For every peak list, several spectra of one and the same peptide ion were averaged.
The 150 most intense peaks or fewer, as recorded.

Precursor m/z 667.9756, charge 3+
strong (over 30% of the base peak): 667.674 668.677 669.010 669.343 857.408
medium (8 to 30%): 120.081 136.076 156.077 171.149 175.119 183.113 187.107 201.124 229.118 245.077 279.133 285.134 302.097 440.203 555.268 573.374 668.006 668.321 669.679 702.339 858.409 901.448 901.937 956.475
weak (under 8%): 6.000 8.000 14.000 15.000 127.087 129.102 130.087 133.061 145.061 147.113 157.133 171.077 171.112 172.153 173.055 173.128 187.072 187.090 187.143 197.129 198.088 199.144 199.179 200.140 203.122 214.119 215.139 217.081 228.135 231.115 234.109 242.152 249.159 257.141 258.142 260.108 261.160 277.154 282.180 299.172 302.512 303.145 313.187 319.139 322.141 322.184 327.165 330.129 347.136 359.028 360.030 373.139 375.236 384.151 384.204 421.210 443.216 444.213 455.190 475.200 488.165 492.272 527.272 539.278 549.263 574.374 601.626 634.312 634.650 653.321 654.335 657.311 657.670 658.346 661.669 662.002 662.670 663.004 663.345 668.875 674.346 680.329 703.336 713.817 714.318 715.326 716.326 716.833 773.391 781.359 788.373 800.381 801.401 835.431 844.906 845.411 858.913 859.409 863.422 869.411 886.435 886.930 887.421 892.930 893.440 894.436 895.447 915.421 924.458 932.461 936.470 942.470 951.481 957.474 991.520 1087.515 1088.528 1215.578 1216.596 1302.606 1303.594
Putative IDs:
#1 IDVDEGASGAMVGFNVHFH | confident, 99%
Chemical formula: C88H128N24O28S
Matched intensity: 25%
Bond coverage: 13 of 18
From protein: UPF0098 protein YbhB (ybhB, P12994)
Location: 128-146
Residues whose order the peaks leave open: I1-D2, V3-D4, E5-A7, G9-A10
Peak labels: Imm-F (120.081), y1 (156.077), a2 (201.124), b2 (229.118), internal GAM (260.108), y2-18 (285.134), internal DEG (302.097), y2 (303.145), internal GFN (319.139), y5^2 (327.165), internal DVD (330.129), internal SGAM (347.136), internal DEGA (373.139), internal VHF (384.204), y3 (440.203), b4 (443.216), y4 (539.278), y5 (653.321), y5+i (654.335), y6 (800.381), y7 (857.408), y7+i (858.409), y7+2i (859.409), y17^2 (887.421), b10 (915.421), y8 (956.475), y8+i (957.474), y9 (1087.515), y9+i (1088.528), y11 (1215.578), y11+i (1216.596), y12 (1302.606), y12+i (1303.594)

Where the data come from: The material is from Escherichia coli. The spectra were recorded with HCD fragmentation.